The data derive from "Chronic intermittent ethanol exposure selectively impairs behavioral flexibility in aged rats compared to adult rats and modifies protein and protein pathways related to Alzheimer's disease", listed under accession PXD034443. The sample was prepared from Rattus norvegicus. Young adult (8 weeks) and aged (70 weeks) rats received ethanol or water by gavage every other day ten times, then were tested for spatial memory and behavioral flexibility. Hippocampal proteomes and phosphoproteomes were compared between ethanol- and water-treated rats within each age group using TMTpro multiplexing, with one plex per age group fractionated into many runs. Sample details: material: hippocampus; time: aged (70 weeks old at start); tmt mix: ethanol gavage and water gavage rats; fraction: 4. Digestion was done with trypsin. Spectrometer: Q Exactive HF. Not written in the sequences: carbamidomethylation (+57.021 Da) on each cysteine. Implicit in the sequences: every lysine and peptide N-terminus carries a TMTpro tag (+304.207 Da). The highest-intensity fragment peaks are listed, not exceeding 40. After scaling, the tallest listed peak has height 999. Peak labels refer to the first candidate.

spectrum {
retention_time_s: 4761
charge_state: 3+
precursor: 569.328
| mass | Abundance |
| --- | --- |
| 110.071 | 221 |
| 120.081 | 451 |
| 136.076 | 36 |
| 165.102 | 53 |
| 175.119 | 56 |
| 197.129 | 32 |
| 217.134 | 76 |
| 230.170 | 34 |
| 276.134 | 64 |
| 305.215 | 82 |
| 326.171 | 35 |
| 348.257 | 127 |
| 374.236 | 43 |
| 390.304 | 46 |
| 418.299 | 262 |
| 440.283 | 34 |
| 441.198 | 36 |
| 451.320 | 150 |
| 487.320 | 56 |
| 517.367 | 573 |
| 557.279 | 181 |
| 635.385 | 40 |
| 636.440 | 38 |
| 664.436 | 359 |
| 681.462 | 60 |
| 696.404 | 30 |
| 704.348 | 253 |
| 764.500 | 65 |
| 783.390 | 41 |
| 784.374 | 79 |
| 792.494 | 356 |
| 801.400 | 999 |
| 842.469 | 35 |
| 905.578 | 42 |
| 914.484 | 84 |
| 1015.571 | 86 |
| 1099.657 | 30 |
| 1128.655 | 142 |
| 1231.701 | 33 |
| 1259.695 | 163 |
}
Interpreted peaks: 175.119 -> y1 +R; 557.279 -> y5; 704.348 -> y6 +F; 801.400 -> y7 +P; 914.484 -> y8 +L; 418.299 -> b1 +L; 517.367 -> b2 +V; 664.436 -> b3 +F; 792.494 -> b4 +Q; 905.578 -> b5 +L; 783.390 -> y7-18; 784.374 -> y7-17; 390.304 -> a1; 636.440 -> a3; 764.500 -> a4; 276.134 -> int FQ; 110.071 -> imm. H; 120.081 -> imm. F; 305.215 -> intact tag
Interpretation: LVFQLPFGSHTR
Estimated confidence: firm, 99%
Competing matches: none
Modifications: only the fixed ones
Molecular formula: C74[13C]7H125N19[15N]2O19
Explained intensity: 76%
Bond coverage: 8 of 11
From protein: Type II inositol 1,4,5-trisphosphate 5-phosphatase (Inpp5b, D4A2N2)
Location: 108-119
Protein's organism: Rattus norvegicus
Observed mass: 1704.962 Da
Stretches of unproven order: G8-T11